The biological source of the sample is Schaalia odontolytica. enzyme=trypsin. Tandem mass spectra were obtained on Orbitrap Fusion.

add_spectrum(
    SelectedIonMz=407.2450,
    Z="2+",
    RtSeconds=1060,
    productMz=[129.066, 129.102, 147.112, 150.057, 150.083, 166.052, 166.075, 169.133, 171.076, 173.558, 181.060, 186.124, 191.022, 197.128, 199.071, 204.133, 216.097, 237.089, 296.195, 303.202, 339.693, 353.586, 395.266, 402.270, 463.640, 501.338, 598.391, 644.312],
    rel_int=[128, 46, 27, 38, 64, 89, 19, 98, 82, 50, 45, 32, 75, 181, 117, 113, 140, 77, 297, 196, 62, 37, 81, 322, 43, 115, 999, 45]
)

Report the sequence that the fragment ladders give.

The uncharged mass of the precursor at m/z 407.2450 (2+) is 812.475 Da.

y series read C-terminus first; origin at water plus a proton (19.018):
y1 147.112: +128.094 = K
y2 204.133: +57.021 = G
y3 303.202: +99.069 = V
y4 402.270: +99.068 = V
y5 501.338: +99.068 = V
y6 598.391: +97.053 = P
Final y -> MH+: 215.09 = possibly N + T, or Q + S (order not shown)

Result: {215.09}PVVVGK, incomplete where a mass is shown.

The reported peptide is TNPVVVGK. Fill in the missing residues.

215.09: TN, 215.091 by calculation
The peptide's calculated mass is 812.476 Da.

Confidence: 0.99
Ions assigned:
ion	m/z
y1	147.112
y2	204.133
y3	303.202
y4	402.270
y5	501.338
y6	598.391
b2	216.097
y1-H2O	129.102
y2-H2O	186.124
b2-NH3	199.071
int(PV-CO)	169.133
int(PV)	197.128
int(PVV)	296.195
int(PVVV)	395.266